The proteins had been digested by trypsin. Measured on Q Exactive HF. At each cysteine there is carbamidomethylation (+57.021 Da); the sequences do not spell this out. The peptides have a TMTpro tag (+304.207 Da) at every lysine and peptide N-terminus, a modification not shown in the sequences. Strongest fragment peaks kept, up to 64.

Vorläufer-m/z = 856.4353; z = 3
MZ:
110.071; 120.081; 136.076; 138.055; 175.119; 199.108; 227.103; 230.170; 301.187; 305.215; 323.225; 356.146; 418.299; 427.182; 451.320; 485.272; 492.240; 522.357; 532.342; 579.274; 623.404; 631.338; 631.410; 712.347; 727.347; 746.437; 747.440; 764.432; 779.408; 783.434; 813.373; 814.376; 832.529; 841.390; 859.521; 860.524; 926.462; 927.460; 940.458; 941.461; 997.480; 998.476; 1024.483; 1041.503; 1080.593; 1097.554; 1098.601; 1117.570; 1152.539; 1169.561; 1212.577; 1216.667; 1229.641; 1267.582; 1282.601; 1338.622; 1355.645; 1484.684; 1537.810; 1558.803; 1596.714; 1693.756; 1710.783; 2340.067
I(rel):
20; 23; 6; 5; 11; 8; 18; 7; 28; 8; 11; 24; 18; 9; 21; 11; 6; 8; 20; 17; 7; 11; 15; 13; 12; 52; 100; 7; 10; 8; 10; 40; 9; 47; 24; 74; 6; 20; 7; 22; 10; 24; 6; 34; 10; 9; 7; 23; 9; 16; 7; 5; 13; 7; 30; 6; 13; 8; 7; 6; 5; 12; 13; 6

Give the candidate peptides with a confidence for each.
INVDIPEEANQNLSFSSTER (prob. 0.99)

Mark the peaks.
175.119 = y1 | 492.240 = y4 | 579.274 = y5 | 813.373 = y7 | 926.462 = y8 | 1282.601 = y11 | 418.299 = b1 | 532.342 = b2 | 631.410 = b3 | 746.437 = b4 | 859.521 = b5 | 356.146 = int(PEE) | 427.182 = int(PEEA) | 120.081 = imm. F | 305.215 = tag ion

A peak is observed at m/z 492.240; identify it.
The identity of the m/z 492.240 peak is y4: the last 4 residues (STER), charge 1+.

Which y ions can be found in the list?
y1, y4, y5, y7, y8 and y11.

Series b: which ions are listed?
b1, b2, b3, b4 and b5.

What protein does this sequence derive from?
Leucine rich repeat containing 40 (Lrrc40, A0A8I6GL58), residues 58 to 77 (shared; other genes: 1).